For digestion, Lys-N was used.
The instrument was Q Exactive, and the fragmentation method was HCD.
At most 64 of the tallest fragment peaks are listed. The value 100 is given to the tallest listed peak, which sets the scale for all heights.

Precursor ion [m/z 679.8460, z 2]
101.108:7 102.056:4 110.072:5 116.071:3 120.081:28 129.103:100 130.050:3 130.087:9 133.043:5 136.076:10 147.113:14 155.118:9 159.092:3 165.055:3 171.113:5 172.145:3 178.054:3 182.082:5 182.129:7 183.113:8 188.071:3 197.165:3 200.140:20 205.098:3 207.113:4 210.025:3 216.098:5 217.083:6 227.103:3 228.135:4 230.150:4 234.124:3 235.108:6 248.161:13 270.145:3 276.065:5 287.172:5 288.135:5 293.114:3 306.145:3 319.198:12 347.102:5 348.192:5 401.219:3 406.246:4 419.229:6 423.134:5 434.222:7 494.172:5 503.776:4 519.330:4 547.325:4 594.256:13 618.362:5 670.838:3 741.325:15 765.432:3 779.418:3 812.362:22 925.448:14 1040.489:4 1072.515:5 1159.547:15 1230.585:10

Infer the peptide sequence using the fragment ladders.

The neutral mass of the precursor (m/z 679.8460, 2+) is 1357.677 Da.

y-ion series, C-terminus onward, starting at 19.018 (water plus a proton):
y1 147.113: +128.095 = K
y2 248.161: +101.048 = T
y3 319.198: +71.037 = A
y4 434.222: +115.024 = D
y5 594.256: +160.034 = C(+57.02)
y6 741.325: +147.069 = F
y7 812.362: +71.037 = A
y9 1072.515: +260.153 = a mass that would fit F + L/I
y10 1159.547: +87.032 = S
y11 1230.585: +71.038 = A
How far from the last y ion to MH+? 128.10 = K

From a start of one proton (1.007), the b ions read from the N-terminal end:
b2 200.140: +199.133 = a mass that would fit A + K
b3 287.172: +87.032 = S
b5 547.325: +260.153 = a mass that would fit F + L/I
b6 618.362: +71.037 = A
b7 765.432: +147.070 = F
b9 1040.489: +275.057 = a mass that would fit C(+57.02) + D
Last b -> MH+ - H2O (whole peptide): 300.19 = unidentified residues

These steps get as far as KAS[260.153 Da]AFC[+57.0215]DATK, leaving the gaps open.

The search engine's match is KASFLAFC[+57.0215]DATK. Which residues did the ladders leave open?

The gap of 260.153 is FL, calculated 260.152.
Peptide mass: 1357.670 Da (calculated).

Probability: 0.99
Fragment annotation: 129.103 -> y1-H2O; 120.081 -> immonium F; 812.362 -> y7; 200.140 -> b2; 1159.547 -> y10; 741.325 -> y6; 147.113 -> y1; 594.256 -> y5; 248.161 -> y2; 319.198 -> y3; 1230.585 -> y11; 130.087 -> y1-NH3; 183.113 -> b2-NH3; 101.108 -> a1; 182.129 -> b2-H2O; 434.222 -> y4; 419.229 -> int ASFL; 235.108 -> int SF; 1072.515 -> y9; 348.192 -> int SFL; 618.362 -> b6; 494.172 -> int AFC[+57.0215]D; 423.134 -> int FC[+57.0215]D; 276.065 -> int C[+57.0215]D; 288.135 -> int ASF-H2O; 133.043 -> immonium C(cam); 287.172 -> b3; 347.102 -> int C[+57.0215]DA; 547.325 -> b5; 519.330 -> a5; 207.113 -> int SF-CO; 230.150 -> y2-H2O; 1040.489 -> b9; 306.145 -> int ASF; 670.838 -> precursor-H2O 2+; 765.432 -> b7; 270.145 -> b3-NH3; 172.145 -> a2